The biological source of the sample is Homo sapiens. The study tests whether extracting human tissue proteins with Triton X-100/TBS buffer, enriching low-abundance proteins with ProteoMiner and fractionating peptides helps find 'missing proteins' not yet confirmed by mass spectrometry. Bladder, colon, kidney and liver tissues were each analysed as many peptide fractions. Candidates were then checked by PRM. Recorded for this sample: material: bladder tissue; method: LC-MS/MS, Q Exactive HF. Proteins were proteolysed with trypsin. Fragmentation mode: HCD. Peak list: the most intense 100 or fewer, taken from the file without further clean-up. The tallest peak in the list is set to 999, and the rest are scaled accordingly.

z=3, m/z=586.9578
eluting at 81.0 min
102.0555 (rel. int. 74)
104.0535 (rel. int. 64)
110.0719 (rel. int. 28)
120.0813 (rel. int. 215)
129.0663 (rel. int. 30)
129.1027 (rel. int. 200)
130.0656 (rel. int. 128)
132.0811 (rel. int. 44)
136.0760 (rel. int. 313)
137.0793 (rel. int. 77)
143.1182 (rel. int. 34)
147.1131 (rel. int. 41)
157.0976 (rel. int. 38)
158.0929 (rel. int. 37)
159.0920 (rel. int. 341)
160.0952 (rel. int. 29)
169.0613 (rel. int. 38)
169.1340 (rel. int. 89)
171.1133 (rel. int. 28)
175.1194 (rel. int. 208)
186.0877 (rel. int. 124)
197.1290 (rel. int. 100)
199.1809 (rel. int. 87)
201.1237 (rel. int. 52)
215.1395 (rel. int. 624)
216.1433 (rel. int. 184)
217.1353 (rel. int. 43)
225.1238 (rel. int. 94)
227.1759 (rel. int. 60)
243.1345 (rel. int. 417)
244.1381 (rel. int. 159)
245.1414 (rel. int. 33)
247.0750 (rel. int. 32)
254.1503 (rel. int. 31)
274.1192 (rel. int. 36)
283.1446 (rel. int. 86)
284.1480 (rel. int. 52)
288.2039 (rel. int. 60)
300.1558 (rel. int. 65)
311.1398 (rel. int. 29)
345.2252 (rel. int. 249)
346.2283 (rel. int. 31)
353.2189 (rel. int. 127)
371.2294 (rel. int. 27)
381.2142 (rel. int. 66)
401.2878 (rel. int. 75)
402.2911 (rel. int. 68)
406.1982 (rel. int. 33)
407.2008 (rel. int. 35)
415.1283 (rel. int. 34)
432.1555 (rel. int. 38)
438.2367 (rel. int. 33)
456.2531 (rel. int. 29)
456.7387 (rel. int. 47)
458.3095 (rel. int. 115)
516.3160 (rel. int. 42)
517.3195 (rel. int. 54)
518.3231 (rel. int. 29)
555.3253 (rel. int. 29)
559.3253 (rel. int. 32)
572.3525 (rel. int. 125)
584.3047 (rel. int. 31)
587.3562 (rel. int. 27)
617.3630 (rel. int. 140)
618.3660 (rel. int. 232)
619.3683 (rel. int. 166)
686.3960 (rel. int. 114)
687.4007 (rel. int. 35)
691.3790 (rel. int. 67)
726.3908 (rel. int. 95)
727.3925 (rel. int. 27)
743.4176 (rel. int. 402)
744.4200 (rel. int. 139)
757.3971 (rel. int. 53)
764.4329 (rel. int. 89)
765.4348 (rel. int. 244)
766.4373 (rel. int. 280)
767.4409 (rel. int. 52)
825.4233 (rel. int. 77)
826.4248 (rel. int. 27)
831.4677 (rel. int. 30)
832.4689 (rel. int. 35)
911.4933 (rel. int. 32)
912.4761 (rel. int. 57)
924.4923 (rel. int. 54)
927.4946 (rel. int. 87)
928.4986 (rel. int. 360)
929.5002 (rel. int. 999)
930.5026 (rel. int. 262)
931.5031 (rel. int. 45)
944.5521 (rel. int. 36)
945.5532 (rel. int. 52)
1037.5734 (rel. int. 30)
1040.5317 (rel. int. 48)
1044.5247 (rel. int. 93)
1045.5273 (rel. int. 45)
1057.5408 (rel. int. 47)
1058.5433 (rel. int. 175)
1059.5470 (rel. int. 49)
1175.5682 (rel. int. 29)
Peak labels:
175.1194 → y1 +R
288.2039 → y2 +L
345.2252 → y3 +G
458.3095 → y4 +L
572.3525 → y5 +N
686.3960 → y6 +N
743.4176 → y7 +G
929.5002 → y8 +W
1044.5247 → y9 +D
1175.5682 → y10 +M
243.1345 → b2 +EL
300.1558 → b3 +G
584.3047 → b6 +VGQ
158.0929 → y1-NH3
555.3253 → y5-NH3
726.3908 → y7-NH3
912.4761 → y8-NH3
456.7387 → y8-NH3²⁺
225.1238 → b2-H2O
381.2142 → b4-H2O
438.2367 → b5-H2O
102.0555 → a1
215.1395 → a2
129.1027 → int(GV-CO)
143.1182 → int(LG-CO)
157.0976 → int(GV)
171.1133 → int(LG)
186.0877 → int(GQ)
247.0750 → int(MD)
432.1555 → int(GQMD)
104.0535 → Imm-M
159.0920 → Imm-W
160.0952 → Imm-W 13C
216.1433 → a2 13C
244.1381 → b2 13C
245.1414 → b2 13C2
346.2283 → y3 13C
687.4007 → y6 13C
727.3925 → y7-NH3 13C
744.4200 → y7 13C
930.5026 → y8 13C
931.5031 → y8 13C2
1045.5273 → y9 13C
Leading candidate: ELGVGQMDWGNNLGLR, almost certain, 99%
Calculated monoisotopic mass: 1757.8519 Da; Explained intensity: 56%; Cleavages seen: 12 of 15; Protein: 182 kDa tankyrase-1-binding protein (TNKS1BP1, Q9C0C2); Location: 1303-1318; Organism: Homo sapiens; Observed mass: 1757.852 Da